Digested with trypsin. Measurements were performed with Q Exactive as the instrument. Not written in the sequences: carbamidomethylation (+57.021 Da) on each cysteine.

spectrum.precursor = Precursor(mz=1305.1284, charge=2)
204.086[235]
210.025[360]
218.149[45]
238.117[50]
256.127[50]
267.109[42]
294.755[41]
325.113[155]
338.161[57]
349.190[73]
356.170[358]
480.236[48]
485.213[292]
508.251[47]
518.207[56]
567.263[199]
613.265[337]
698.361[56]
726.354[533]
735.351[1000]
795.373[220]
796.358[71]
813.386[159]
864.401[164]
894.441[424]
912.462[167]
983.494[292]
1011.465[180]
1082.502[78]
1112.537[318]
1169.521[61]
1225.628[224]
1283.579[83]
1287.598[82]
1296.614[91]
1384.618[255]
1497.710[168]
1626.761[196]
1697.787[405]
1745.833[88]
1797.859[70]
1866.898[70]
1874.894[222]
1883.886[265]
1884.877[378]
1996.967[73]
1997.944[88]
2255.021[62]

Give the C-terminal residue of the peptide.
That is lysine (K).

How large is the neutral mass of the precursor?
Mass (neutral) 2608.242 Da, computed as (m/z − 1.00728) × 2.

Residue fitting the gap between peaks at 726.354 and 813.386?
Difference 87.032, in line with serine (S) (residue mass 87.032).

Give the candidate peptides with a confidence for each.
AFHEQLSVAEITNSAFEPASMMAK
Estimated confidence: 99%
Competing matches: none

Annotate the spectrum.
  735.35 y7
  726.35 b6
  894.44 b8-18
  1697.79 y16
  1884.88 y18 isotope
  356.17 b3
  613.27 b5
  1112.54 b10
  485.21 b4
  983.49 b9
  1883.89 y18
  1384.62 y13
  1225.63 b11
  1874.89 b17
  795.37 b7-18
  567.26 y5
  1626.76 y15
  1011.47 y9
  1497.71 y14
  912.46 b8
  864.40 y8
  813.39 b7
  1296.61 p-17^2+
  1745.83 b16
  1283.58 y12
  1082.50 y10
  1996.97 y19
  349.19 y3
  796.36 b7-17
  1169.52 y11
  338.16 b3-18
  518.21 internal PASMM
  698.36 a6
  238.12 internal PAS-18
  256.13 internal PAS
  480.24 y4
  508.25 internal HEQL
  218.15 y2
  267.11 internal HE

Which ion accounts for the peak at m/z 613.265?
At m/z 613.265 the ion is b5, which denotes the first 5 residues (AFHEQ), charge 1+.